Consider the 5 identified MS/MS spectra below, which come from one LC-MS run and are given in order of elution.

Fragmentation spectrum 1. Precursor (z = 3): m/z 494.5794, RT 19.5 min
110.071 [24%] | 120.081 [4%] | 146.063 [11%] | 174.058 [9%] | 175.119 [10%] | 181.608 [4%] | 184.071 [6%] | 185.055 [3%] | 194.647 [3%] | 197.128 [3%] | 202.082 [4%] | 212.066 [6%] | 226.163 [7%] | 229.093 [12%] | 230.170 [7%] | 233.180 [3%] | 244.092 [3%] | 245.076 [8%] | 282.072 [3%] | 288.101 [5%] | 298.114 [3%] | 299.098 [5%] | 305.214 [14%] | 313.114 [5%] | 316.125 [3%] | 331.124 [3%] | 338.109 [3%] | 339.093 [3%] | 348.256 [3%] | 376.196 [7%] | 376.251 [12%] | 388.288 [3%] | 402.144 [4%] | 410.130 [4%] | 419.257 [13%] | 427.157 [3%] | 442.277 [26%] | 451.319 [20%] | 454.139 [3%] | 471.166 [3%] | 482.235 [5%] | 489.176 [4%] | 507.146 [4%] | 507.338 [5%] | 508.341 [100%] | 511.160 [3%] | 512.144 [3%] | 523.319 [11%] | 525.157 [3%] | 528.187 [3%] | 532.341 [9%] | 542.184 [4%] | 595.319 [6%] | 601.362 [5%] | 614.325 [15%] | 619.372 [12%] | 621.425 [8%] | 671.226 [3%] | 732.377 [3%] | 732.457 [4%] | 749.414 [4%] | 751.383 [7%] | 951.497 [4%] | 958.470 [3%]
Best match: [+42.0106]-MNNSGADEIGK[+304.2071]
Confidence: confident
Chemical formula: C54[13C]7H101N15[15N]2O23S | Mass error: +0.8 ppm | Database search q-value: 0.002
Fragment annotation:
110.071 [24%] [unassigned] | 120.081 [4%] [unassigned] | 146.063 [11%] [a1] | 174.058 [9%] [b1] | 175.119 [10%] [unassigned] | 181.608 [4%] [unassigned] | 184.071 [6%] [unassigned] | 185.055 [3%] [unassigned] | 194.647 [3%] [unassigned] | 197.128 [3%] [unassigned] | 202.082 [4%] [unassigned] | 212.066 [6%] [unassigned] | 226.163 [7%] [y1^2] | 229.093 [12%] [unassigned] | 230.170 [7%] [unassigned] | 233.180 [3%] [unassigned] | 244.092 [3%] [int GAD] | 245.076 [8%] [unassigned] | 282.072 [3%] [unassigned] | 288.101 [5%] [b2] | 298.114 [3%] [int NNS-18] | 299.098 [5%] [unassigned] | 305.214 [14%] [whole tag] | 313.114 [5%] [unassigned] | 316.125 [3%] [int NNS] | 331.124 [3%] [int SGAD] | 338.109 [3%] [unassigned] | 339.093 [3%] [unassigned] | 348.256 [3%] [unassigned] | 376.196 [7%] [unassigned] | 376.251 [12%] [unassigned] | 388.288 [3%] [unassigned] | 402.144 [4%] [b3] | 410.130 [4%] [unassigned] | 419.257 [13%] [unassigned] | 427.157 [3%] [unassigned] | 442.277 [26%] [unassigned] | 451.319 [20%] [y1] | 454.139 [3%] [unassigned] | 471.166 [3%] [b4-18] | 482.235 [5%] [unassigned] | 489.176 [4%] [b4] | 507.146 [4%] [unassigned] | 507.338 [5%] [unassigned] | 508.341 [100%] [y2] | 511.160 [3%] [unassigned] | 512.144 [3%] [unassigned] | 523.319 [11%] [unassigned] | 525.157 [3%] [unassigned] | 528.187 [3%] [b5-18] | 532.341 [9%] [unassigned] | 542.184 [4%] [unassigned] | 595.319 [6%] [unassigned] | 601.362 [5%] [unassigned] | 614.325 [15%] [unassigned] | 619.372 [12%] [unassigned] | 621.425 [8%] [y3] | 671.226 [3%] [unassigned] | 732.377 [3%] [unassigned] | 732.457 [4%] [y4-18] | 749.414 [4%] [unassigned] | 751.383 [7%] [unassigned] | 951.497 [4%] [unassigned] | 958.470 [3%] [unassigned]

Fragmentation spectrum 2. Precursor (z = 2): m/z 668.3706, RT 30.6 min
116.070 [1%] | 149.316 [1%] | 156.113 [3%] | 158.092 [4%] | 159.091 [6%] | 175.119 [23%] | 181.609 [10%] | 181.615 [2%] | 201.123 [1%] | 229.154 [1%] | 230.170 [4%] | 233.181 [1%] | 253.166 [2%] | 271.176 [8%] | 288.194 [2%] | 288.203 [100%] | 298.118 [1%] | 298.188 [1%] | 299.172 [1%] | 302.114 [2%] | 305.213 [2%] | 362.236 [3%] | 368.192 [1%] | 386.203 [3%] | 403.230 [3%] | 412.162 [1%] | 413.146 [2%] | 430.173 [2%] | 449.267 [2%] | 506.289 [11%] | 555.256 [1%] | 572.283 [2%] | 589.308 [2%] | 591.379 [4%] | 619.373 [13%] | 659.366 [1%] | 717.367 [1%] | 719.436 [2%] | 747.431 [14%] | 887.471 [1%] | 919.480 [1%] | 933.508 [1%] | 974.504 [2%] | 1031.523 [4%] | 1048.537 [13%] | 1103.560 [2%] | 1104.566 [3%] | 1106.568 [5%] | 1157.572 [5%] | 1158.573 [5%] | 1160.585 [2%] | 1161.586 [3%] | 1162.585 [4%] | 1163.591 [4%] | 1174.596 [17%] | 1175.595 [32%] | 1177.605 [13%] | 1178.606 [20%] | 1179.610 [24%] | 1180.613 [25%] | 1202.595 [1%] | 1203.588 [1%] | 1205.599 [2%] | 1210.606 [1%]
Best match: [+304.2071]-GSGIQWDLR
Confidence: confident
Chemical formula: C53[13C]7H95N15[15N]2O17 | Mass error: -0.1 ppm | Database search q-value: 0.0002
Fragment annotation:
116.070 [1%] [unassigned] | 149.316 [1%] [unassigned] | 156.113 [3%] [unassigned] | 158.092 [4%] [y1-17] | 159.091 [6%] [immonium W] | 175.119 [23%] [y1] | 181.609 [10%] [unassigned] | 181.615 [2%] [unassigned] | 201.123 [1%] [unassigned] | 229.154 [1%] [unassigned] | 230.170 [4%] [unassigned] | 233.181 [1%] [unassigned] | 253.166 [2%] [unassigned] | 271.176 [8%] [y2-17] | 288.194 [2%] [unassigned] | 288.203 [100%] [y2] | 298.118 [1%] [unassigned] | 298.188 [1%] [unassigned] | 299.172 [1%] [int GIQ] | 302.114 [2%] [int WD] | 305.213 [2%] [whole tag] | 362.236 [3%] [b1] | 368.192 [1%] [unassigned] | 386.203 [3%] [y3-17] | 403.230 [3%] [y3] | 412.162 [1%] [unassigned] | 413.146 [2%] [unassigned] | 430.173 [2%] [int QWD] | 449.267 [2%] [b2] | 506.289 [11%] [b3] | 555.256 [1%] [unassigned] | 572.283 [2%] [y4-17] | 589.308 [2%] [y4] | 591.379 [4%] [a4] | 619.373 [13%] [b4] | 659.366 [1%] [prec-18^2] | 717.367 [1%] [y5] | 719.436 [2%] [a5] | 747.431 [14%] [b5] | 887.471 [1%] [y7] | 919.480 [1%] [unassigned] | 933.508 [1%] [b6] | 974.504 [2%] [y8] | 1031.523 [4%] [unassigned] | 1048.537 [13%] [b7] | 1103.560 [2%] [unassigned] | 1104.566 [3%] [unassigned] | 1106.568 [5%] [unassigned] | 1157.572 [5%] [unassigned] | 1158.573 [5%] [unassigned] | 1160.585 [2%] [unassigned] | 1161.586 [3%] [unassigned] | 1162.585 [4%] [unassigned] | 1163.591 [4%] [unassigned] | 1174.596 [17%] [unassigned] | 1175.595 [32%] [unassigned] | 1177.605 [13%] [unassigned] | 1178.606 [20%] [unassigned] | 1179.610 [24%] [unassigned] | 1180.613 [25%] [unassigned] | 1202.595 [1%] [unassigned] | 1203.588 [1%] [unassigned] | 1205.599 [2%] [unassigned] | 1210.606 [1%] [unassigned]

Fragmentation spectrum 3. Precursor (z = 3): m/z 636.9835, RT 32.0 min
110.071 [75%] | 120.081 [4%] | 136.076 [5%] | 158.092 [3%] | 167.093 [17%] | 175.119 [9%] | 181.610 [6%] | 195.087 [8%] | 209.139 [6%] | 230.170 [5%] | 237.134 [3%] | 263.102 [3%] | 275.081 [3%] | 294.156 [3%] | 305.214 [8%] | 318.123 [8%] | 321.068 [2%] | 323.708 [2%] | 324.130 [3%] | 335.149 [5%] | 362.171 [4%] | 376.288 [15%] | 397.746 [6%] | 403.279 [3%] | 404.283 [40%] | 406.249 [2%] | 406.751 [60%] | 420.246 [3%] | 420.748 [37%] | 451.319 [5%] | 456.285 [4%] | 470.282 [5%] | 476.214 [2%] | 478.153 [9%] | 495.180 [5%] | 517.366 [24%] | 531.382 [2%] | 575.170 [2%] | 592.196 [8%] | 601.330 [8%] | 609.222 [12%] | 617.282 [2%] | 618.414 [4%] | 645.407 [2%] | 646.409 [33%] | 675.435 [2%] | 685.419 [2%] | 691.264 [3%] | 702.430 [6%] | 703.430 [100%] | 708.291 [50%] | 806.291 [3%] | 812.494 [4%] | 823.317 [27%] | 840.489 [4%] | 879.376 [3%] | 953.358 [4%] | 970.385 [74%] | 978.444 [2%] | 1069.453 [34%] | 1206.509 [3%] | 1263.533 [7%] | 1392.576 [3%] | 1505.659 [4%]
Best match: [+304.2071]-VLEGHVFDVNC[+57.0215]C[+57.0215]R
Confidence: confident
Chemical formula: C75[13C]7H130N22[15N]2O24S2 | Mass error: -1.1 ppm | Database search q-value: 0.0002
Fragment annotation:
110.071 [75%] [immonium H] | 120.081 [4%] [immonium F] | 136.076 [5%] [unassigned] | 158.092 [3%] [y1-17] | 167.093 [17%] [int GH-28] | 175.119 [9%] [y1] | 181.610 [6%] [unassigned] | 195.087 [8%] [int GH] | 209.139 [6%] [int HV-28] | 230.170 [5%] [unassigned] | 237.134 [3%] [int HV] | 263.102 [3%] [int FD] | 275.081 [3%] [int NC[+57.0215]] | 294.156 [3%] [int GHV] | 305.214 [8%] [whole tag] | 318.123 [8%] [y2-17] | 321.068 [2%] [int C[+57.0215]C[+57.0215]] | 323.708 [2%] [unassigned] | 324.130 [3%] [int EGH] | 335.149 [5%] [y2] | 362.171 [4%] [int VFD] | 376.288 [15%] [a1] | 397.746 [6%] [unassigned] | 403.279 [3%] [unassigned] | 404.283 [40%] [b1] | 406.249 [2%] [unassigned] | 406.751 [60%] [unassigned] | 420.246 [3%] [unassigned] | 420.748 [37%] [b5^2] | 451.319 [5%] [unassigned] | 456.285 [4%] [unassigned] | 470.282 [5%] [b6^2] | 476.214 [2%] [int FDVN] | 478.153 [9%] [y3-17] | 495.180 [5%] [y3] | 517.366 [24%] [b2] | 531.382 [2%] [unassigned] | 575.170 [2%] [unassigned] | 592.196 [8%] [y4-17] | 601.330 [8%] [b8^2] | 609.222 [12%] [y4] | 617.282 [2%] [unassigned] | 618.414 [4%] [a3] | 645.407 [2%] [unassigned] | 646.409 [33%] [b3] | 675.435 [2%] [a4] | 685.419 [2%] [b4-18] | 691.264 [3%] [y5-17] | 702.430 [6%] [unassigned] | 703.430 [100%] [b4] | 708.291 [50%] [y5] | 806.291 [3%] [y6-17] | 812.494 [4%] [a5] | 823.317 [27%] [y6] | 840.489 [4%] [b5] | 879.376 [3%] [unassigned] | 953.358 [4%] [y7-17] | 970.385 [74%] [y7] | 978.444 [2%] [unassigned] | 1069.453 [34%] [y8] | 1206.509 [3%] [y9] | 1263.533 [7%] [y10] | 1392.576 [3%] [y11] | 1505.659 [4%] [y12]

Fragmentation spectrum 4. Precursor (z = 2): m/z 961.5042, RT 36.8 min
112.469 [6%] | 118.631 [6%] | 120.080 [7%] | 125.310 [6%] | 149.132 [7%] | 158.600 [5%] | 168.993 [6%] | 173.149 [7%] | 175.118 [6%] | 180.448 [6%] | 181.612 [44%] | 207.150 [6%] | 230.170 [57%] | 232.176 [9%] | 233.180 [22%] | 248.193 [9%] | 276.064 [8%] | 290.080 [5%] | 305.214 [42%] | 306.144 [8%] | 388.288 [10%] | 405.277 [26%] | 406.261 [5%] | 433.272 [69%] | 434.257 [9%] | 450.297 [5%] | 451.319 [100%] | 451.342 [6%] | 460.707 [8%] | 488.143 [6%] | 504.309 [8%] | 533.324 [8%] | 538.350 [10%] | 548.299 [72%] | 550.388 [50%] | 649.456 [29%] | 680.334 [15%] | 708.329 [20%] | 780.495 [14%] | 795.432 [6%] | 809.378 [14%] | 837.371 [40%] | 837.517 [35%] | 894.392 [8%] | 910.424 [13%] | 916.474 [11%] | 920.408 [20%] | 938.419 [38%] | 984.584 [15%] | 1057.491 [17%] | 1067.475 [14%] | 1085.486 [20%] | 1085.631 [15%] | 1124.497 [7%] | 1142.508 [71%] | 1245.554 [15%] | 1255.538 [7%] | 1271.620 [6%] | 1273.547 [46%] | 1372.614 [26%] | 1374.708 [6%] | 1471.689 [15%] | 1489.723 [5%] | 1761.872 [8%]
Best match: [+304.2071]-QDC[+57.0215]ETFGMVVK[+304.2071]
Confidence: confident
Chemical formula: C71[13C]14H138N16[15N]4O25S2 | Mass error: +0.2 ppm | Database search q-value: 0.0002
Fragment annotation:
112.469 [6%] [unassigned] | 118.631 [6%] [unassigned] | 120.080 [7%] [immonium F] | 125.310 [6%] [unassigned] | 149.132 [7%] [unassigned] | 158.600 [5%] [unassigned] | 168.993 [6%] [unassigned] | 173.149 [7%] [unassigned] | 175.118 [6%] [unassigned] | 180.448 [6%] [unassigned] | 181.612 [44%] [unassigned] | 207.150 [6%] [unassigned] | 230.170 [57%] [unassigned] | 232.176 [9%] [unassigned] | 233.180 [22%] [unassigned] | 248.193 [9%] [unassigned] | 276.064 [8%] [int DC[+57.0215]] | 290.080 [5%] [int C[+57.0215]E] | 305.214 [42%] [whole tag] | 306.144 [8%] [int TFG] | 388.288 [10%] [unassigned] | 405.277 [26%] [a1] | 406.261 [5%] [unassigned] | 433.272 [69%] [b1] | 434.257 [9%] [unassigned] | 450.297 [5%] [unassigned] | 451.319 [100%] [y1] | 451.342 [6%] [unassigned] | 460.707 [8%] [unassigned] | 488.143 [6%] [unassigned] | 504.309 [8%] [unassigned] | 533.324 [8%] [unassigned] | 538.350 [10%] [unassigned] | 548.299 [72%] [b2] | 550.388 [50%] [y2] | 649.456 [29%] [y3] | 680.334 [15%] [a3] | 708.329 [20%] [b3] | 780.495 [14%] [y4] | 795.432 [6%] [unassigned] | 809.378 [14%] [a4] | 837.371 [40%] [b4] | 837.517 [35%] [y5] | 894.392 [8%] [unassigned] | 910.424 [13%] [a5] | 916.474 [11%] [unassigned] | 920.408 [20%] [b5-18] | 938.419 [38%] [b5] | 984.584 [15%] [y6] | 1057.491 [17%] [a6] | 1067.475 [14%] [b6-18] | 1085.486 [20%] [b6] | 1085.631 [15%] [y7] | 1124.497 [7%] [b7-18] | 1142.508 [71%] [b7] | 1245.554 [15%] [a8] | 1255.538 [7%] [b8-18] | 1271.620 [6%] [unassigned] | 1273.547 [46%] [b8] | 1372.614 [26%] [b9] | 1374.708 [6%] [y9] | 1471.689 [15%] [b10] | 1489.723 [5%] [y10] | 1761.872 [8%] [unassigned]

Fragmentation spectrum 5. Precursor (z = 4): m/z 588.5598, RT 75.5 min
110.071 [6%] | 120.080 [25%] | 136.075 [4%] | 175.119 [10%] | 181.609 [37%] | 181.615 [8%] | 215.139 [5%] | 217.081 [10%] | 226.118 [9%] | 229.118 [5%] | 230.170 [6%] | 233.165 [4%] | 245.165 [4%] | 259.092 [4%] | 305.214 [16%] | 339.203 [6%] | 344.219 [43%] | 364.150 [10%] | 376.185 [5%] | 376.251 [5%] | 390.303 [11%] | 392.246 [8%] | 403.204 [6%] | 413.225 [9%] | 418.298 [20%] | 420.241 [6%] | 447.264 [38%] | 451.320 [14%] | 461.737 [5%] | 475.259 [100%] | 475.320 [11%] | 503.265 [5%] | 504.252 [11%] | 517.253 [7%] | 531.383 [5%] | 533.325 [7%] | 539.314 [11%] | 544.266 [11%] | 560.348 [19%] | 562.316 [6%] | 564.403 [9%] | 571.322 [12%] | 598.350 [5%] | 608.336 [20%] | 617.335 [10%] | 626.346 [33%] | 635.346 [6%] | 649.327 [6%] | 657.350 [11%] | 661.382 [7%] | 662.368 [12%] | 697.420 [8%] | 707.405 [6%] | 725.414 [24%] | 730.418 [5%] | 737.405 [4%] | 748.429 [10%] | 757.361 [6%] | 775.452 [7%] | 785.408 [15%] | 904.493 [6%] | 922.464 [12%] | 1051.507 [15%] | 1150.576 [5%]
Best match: [+304.2071]-SFSVISEFVEHQIMHTR
Confidence: confident
Chemical formula: C99[13C]7H164N26[15N]2O30S | Mass error: +1.6 ppm | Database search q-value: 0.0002
Fragment annotation:
110.071 [6%] [immonium H] | 120.080 [25%] [immonium F] | 136.075 [4%] [unassigned] | 175.119 [10%] [y1] | 181.609 [37%] [unassigned] | 181.615 [8%] [unassigned] | 215.139 [5%] [unassigned] | 217.081 [10%] [unassigned] | 226.118 [9%] [unassigned] | 229.118 [5%] [unassigned] | 230.170 [6%] [unassigned] | 233.165 [4%] [unassigned] | 245.165 [4%] [unassigned] | 259.092 [4%] [unassigned] | 305.214 [16%] [whole tag] | 339.203 [6%] [unassigned] | 344.219 [43%] [unassigned] | 364.150 [10%] [int SEF] | 376.185 [5%] [int EFV] | 376.251 [5%] [unassigned] | 390.303 [11%] [unassigned] | 392.246 [8%] [b1] | 403.204 [6%] [unassigned] | 413.225 [9%] [y3] | 418.298 [20%] [unassigned] | 420.241 [6%] [unassigned] | 447.264 [38%] [unassigned] | 451.320 [14%] [unassigned] | 461.737 [5%] [y7^2] | 475.259 [100%] [unassigned] | 475.320 [11%] [unassigned] | 503.265 [5%] [unassigned] | 504.252 [11%] [unassigned] | 517.253 [7%] [y8-18^2] | 531.383 [5%] [unassigned] | 533.325 [7%] [unassigned] | 539.314 [11%] [b2] | 544.266 [11%] [y4] | 560.348 [19%] [unassigned] | 562.316 [6%] [unassigned] | 564.403 [9%] [unassigned] | 571.322 [12%] [unassigned] | 598.350 [5%] [a3] | 608.336 [20%] [b3-18] | 617.335 [10%] [unassigned] | 626.346 [33%] [b3] | 635.346 [6%] [unassigned] | 649.327 [6%] [y10^2] | 657.350 [11%] [y5] | 661.382 [7%] [unassigned] | 662.368 [12%] [unassigned] | 697.420 [8%] [a4] | 707.405 [6%] [b4-18] | 725.414 [24%] [b4] | 730.418 [5%] [unassigned] | 737.405 [4%] [unassigned] | 748.429 [10%] [unassigned] | 757.361 [6%] [y12^2] | 775.452 [7%] [unassigned] | 785.408 [15%] [y6] | 904.493 [6%] [unassigned] | 922.464 [12%] [y7] | 1051.507 [15%] [y8] | 1150.576 [5%] [y9]

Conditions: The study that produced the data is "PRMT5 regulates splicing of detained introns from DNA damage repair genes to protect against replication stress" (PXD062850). Taxonomy: Homo sapiens. Sample conditions: material: Merkel cell carcinoma cells. The digestion used trypsin. Tandem mass spectra were obtained on Orbitrap Eclipse by means of HCD fragmentation.